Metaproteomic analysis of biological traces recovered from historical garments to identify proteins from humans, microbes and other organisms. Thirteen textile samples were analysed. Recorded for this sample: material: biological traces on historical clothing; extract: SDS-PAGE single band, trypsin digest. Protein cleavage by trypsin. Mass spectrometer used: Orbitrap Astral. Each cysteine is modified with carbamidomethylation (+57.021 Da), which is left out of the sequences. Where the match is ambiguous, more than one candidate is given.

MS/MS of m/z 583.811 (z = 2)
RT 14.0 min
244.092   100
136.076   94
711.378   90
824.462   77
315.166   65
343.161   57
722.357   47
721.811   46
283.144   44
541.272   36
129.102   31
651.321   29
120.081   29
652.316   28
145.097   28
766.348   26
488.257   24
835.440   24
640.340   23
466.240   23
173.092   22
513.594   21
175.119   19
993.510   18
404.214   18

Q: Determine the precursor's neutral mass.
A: Neutral mass = 2 × (m/z − 1.00728) = 1165.607 Da.

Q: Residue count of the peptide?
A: A total of 12 residues.

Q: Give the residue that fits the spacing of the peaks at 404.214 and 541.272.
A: The two peaks differ by 137.058; this matches histidine (H), residue mass 137.059.

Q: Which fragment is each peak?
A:
404.21  y4
541.27  y5
640.34  y6
711.38  y7
824.46  y8
244.09  b3
343.16  b4
129.10  y1-18
315.17  a4

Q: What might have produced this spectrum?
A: AGDVIAVHEGAK (secure, 99%)

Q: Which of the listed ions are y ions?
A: y4, y5, y6, y7 and y8.

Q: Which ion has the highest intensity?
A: The peak at m/z 244.092 is b3: the first 3 residues (AGD), charge 1+.

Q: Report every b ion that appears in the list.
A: b3 and b4.

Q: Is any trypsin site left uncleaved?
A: There are none.